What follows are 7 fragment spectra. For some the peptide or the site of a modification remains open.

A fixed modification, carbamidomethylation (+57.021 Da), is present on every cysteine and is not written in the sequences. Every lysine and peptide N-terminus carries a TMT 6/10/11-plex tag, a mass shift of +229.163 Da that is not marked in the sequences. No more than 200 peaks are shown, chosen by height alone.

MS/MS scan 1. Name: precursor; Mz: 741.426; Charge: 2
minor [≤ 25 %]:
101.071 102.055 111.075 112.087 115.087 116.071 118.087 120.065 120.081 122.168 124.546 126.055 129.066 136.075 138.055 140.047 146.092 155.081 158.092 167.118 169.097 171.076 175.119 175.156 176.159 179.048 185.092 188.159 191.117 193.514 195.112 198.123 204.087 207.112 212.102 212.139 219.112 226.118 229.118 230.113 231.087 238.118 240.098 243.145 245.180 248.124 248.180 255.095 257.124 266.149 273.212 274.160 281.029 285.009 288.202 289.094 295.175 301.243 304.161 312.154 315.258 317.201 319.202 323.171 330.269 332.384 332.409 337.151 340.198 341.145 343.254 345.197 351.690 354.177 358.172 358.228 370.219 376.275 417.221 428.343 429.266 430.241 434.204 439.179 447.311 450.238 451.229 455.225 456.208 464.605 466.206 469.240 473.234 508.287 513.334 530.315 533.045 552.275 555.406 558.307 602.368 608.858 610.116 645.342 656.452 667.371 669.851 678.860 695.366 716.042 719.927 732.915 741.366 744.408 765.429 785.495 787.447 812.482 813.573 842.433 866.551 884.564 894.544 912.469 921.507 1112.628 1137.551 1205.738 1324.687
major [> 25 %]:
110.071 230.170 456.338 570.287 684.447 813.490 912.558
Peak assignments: imm(Q) at 101.071, y1-H2O at 102.055, y1 at 120.065, internal-PP-CO at 167.118, internal-PP at 195.112, internal-PQ-CO at 198.123, internal-PQ at 226.118, internal-VE at 229.118, y2-H2O at 230.113, tag ion at 230.170, y2 at 248.124, internal-QQ at 257.124, a1 at 315.258, internal-PPQ at 323.171, b1 at 343.254, internal-PQQ at 354.177, y3-H2O at 358.172, a2 at 428.343, internal-PPQQ at 451.229, y4-H2O at 455.225, y4-NH3 at 456.208, b2 at 456.338, y4 at 473.234, y5-H2O at 552.275, b3 at 555.406, y5 at 570.287, a4 at 656.452, b4 at 684.447, parent-NH3++ at 732.915, a5 at 785.495, b5 at 813.490, a6 at 884.564, b6-H2O at 894.544, b6 at 912.558
Candidates, best first:
* IIVEEVPPQQT: 0.98
Calculated monoisotopic mass: 1480.8340 Da
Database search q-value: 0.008
Measured neutral mass: 1480.837 Da
Order not fixed by the main ion series: P8-Q9

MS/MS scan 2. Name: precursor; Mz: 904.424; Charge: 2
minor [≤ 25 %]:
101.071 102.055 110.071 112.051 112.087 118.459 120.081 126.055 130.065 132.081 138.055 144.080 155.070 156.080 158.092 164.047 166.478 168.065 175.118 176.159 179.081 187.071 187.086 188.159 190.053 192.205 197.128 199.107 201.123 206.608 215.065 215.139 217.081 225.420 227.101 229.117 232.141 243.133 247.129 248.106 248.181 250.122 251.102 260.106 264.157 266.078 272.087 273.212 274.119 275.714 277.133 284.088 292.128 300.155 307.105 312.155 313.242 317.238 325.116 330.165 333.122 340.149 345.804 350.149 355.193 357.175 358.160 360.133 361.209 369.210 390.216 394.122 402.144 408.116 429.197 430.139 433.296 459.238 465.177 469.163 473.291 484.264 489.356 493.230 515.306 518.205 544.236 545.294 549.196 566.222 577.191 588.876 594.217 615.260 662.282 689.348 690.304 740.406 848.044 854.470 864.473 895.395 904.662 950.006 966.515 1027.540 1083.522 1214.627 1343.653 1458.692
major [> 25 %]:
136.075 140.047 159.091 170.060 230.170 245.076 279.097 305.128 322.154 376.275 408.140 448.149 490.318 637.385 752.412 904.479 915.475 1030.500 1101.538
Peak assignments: no ion series assigned
Candidates, best first: unassigned
Measured neutral mass: 1806.833 Da

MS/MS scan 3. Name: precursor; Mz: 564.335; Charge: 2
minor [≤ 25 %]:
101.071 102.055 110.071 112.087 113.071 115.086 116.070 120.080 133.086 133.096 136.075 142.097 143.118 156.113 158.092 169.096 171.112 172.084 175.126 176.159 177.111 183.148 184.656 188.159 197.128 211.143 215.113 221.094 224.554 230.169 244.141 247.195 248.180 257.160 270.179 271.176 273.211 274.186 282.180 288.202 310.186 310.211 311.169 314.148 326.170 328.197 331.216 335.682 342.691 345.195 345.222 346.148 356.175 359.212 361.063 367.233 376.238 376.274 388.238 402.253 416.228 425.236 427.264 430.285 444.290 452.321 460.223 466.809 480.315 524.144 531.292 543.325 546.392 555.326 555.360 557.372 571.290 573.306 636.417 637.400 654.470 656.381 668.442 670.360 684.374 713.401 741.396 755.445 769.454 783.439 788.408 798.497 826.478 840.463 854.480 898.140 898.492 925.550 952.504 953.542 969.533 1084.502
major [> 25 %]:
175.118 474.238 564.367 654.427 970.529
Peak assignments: imm(E) at 102.055, imm(R-NH3) at 112.087, internal-GL-CO at 143.118, y1-NH3 at 158.092, internal-GL at 171.112, y1 at 175.118, internal-PL-CO at 183.148, internal-PL at 211.143, tag ion at 230.169, internal-LVG at 270.179, y2-NH3 at 271.176, y2 at 288.202, internal-PLV at 310.211, internal-DPL at 326.170, y3-NH3 at 328.197, a1 at 331.216, y3 at 345.222, b1 at 359.212, internal-PLVG at 367.233, internal-DPLV at 425.236, y4-NH3 at 427.264, y4 at 444.290, b2 at 474.238, internal-PLVGL at 480.315, parent-H2O++ at 555.326, y5 at 557.372, b3 at 571.290, y6-NH3 at 637.400, y6 at 654.427, a4 at 656.381, b4 at 684.374, a5 at 755.445, y7 at 769.454, b5 at 783.439, b6 at 840.463, a7 at 925.550, b7 at 953.542
Candidates, best first:
* EDPLVGLR: 0.98
Calculated monoisotopic mass: 1126.6549 Da
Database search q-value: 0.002
Measured neutral mass: 1126.655 Da
Order not fixed by the main ion series: none

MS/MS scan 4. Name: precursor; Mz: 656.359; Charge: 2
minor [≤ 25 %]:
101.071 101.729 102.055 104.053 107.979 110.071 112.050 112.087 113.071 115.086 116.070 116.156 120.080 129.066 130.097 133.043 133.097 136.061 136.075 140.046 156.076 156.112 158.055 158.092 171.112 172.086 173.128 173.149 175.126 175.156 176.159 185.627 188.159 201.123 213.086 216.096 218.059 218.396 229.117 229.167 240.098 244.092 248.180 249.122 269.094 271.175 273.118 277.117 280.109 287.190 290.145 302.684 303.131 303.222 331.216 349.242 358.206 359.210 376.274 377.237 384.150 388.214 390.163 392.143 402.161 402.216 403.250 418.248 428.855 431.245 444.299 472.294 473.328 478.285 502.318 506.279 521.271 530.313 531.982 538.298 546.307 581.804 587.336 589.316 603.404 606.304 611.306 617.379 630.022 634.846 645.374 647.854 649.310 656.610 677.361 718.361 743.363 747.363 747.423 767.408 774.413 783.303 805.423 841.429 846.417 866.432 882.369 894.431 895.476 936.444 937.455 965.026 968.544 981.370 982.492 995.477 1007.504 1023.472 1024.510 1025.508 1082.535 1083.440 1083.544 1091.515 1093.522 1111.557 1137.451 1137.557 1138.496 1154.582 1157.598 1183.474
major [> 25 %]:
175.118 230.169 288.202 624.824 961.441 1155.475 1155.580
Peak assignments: imm(Q) at 101.071, imm(E) at 102.055, imm(R-NH3) at 112.087, imm(Y) at 136.075, y1-NH3 at 158.092, y1 at 175.118, tag ion at 230.169, y2-NH3 at 271.175, y2 at 288.202, a1 at 303.222, b1 at 331.216, y3-NH3 at 358.206, b2 at 418.248, y4-NH3 at 521.271, y4 at 538.298, b3 at 546.307, a4 at 617.379, b4 at 645.374, b5 at 774.413, b7 at 1024.510
Candidates, best first:
* TSQVEYSLR: 0.85
Calculated monoisotopic mass: 1310.7033 Da
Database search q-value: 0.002
Measured neutral mass: 1310.703 Da
Order not fixed by the main ion series: Y6-S7

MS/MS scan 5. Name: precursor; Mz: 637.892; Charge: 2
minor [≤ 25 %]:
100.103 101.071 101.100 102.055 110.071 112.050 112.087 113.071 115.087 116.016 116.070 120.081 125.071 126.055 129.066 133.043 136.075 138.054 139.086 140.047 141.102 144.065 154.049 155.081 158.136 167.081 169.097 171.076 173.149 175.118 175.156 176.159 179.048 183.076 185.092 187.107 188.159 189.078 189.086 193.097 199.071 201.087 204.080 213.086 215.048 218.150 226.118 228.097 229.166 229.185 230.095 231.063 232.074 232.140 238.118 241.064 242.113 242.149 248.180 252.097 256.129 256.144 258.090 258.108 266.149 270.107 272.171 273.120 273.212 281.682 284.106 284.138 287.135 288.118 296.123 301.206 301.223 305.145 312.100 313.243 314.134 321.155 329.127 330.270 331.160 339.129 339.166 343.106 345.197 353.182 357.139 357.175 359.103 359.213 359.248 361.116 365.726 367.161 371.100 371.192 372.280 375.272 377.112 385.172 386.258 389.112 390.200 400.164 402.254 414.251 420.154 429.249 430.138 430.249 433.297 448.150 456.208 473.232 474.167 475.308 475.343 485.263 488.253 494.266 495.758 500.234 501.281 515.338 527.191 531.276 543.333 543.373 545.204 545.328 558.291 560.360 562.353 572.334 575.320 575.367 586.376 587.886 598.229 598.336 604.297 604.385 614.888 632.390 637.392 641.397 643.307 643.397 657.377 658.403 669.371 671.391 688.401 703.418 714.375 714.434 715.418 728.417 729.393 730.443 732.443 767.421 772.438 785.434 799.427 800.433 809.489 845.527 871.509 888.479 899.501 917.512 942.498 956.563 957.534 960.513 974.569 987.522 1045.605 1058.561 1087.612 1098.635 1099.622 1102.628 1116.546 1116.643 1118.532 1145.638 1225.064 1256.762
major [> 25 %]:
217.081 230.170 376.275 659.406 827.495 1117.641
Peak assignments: imm(Q) at 101.071, imm(E) at 102.055, tag ion at 230.170, a1 at 273.212, b1 at 301.206, internal-QEV-H2O at 339.166, internal-EIQ-H2O at 353.182, internal-QEV at 357.175, y1-NH3 at 359.248, internal-EIQ at 371.192, y1 at 376.275, a2 at 402.254, b2 at 430.249, y2 at 475.343, internal-EIQE at 500.234, a3 at 515.338, b3 at 543.333, y3-H2O at 586.376, y3 at 604.385, a4 at 643.397, b4 at 671.391, y4-H2O at 714.434, y4-NH3 at 715.418, y4 at 732.443, a5 at 772.438, b5 at 800.433, y5 at 845.527, a6 at 871.509, b6 at 899.501, y6-H2O at 956.563, y6-NH3 at 957.534, y6 at 974.569
Candidates, best first:
* AEIQEVK: 0.95
Calculated monoisotopic mass: 1273.7647 Da
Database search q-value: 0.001
Measured neutral mass: 1273.769 Da
Order not fixed by the main ion series: none

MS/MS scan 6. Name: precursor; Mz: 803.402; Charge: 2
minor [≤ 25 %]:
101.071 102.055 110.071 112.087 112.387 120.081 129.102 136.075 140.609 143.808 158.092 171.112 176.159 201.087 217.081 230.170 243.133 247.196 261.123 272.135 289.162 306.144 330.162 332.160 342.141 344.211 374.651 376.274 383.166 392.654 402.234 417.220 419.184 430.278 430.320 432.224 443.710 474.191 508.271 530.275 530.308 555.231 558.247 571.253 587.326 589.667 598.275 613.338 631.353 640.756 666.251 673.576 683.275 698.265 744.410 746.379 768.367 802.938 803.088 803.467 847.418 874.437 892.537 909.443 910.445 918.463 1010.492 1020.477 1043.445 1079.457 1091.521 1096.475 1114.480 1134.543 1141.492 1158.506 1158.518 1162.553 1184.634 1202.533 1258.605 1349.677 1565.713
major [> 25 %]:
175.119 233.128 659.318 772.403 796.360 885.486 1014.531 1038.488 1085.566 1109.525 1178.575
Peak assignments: no ion series assigned
Candidates, best first: no peptide assigned
Measured neutral mass: 1604.789 Da

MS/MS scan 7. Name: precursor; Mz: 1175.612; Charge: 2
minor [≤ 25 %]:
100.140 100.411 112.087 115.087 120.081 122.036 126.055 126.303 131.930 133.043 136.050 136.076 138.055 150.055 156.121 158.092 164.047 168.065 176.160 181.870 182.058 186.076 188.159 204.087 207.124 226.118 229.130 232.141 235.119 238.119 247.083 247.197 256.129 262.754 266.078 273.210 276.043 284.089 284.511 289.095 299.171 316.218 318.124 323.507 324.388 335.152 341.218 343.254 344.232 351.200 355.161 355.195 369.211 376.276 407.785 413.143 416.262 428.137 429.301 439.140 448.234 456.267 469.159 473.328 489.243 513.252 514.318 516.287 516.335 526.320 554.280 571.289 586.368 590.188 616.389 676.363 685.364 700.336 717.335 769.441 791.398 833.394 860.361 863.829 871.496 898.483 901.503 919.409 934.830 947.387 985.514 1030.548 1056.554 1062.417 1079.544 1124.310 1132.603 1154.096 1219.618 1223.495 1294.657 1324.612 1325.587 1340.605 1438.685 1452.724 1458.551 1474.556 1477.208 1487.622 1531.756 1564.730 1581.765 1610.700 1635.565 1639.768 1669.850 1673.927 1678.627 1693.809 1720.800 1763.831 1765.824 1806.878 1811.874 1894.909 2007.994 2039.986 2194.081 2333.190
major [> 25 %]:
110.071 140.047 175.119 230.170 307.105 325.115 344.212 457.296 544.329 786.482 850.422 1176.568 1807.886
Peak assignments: imm(R-NH3) at 112.087, imm(Y) at 136.076, y1-NH3 at 158.092, y1 at 175.119, y2-NH3 at 229.130, tag ion at 230.170, a1 at 316.218, internal-AVGL at 341.218, b1 at 344.212, internal-PQE at 355.161, y4 at 416.262, a2 at 429.301, b2 at 457.296, a3 at 516.335, b3-H2O at 526.320, b3 at 544.329, y6 at 586.368, b5 at 769.441, y8 at 786.482, y15++ at 791.398, b6 at 898.483, y9 at 901.503, b7 at 985.514, y10 at 1030.548, b8 at 1056.554, b9 at 1219.618, y12 at 1294.657, y14 at 1452.724, b12 at 1564.730, y15 at 1581.765, y17 at 1806.878
Candidates, best first:
* NLSPQESAYTEDTVAVGLAR: 0.99
Calculated monoisotopic mass: 2349.2015 Da
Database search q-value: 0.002
Measured neutral mass: 2349.209 Da
Order not fixed by the main ion series: P4-Q5, T13-V14, A15-V16, G17-A19

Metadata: The sample originates from Nematostella vectensis. The protease here was trypsin. MS used: Q Exactive.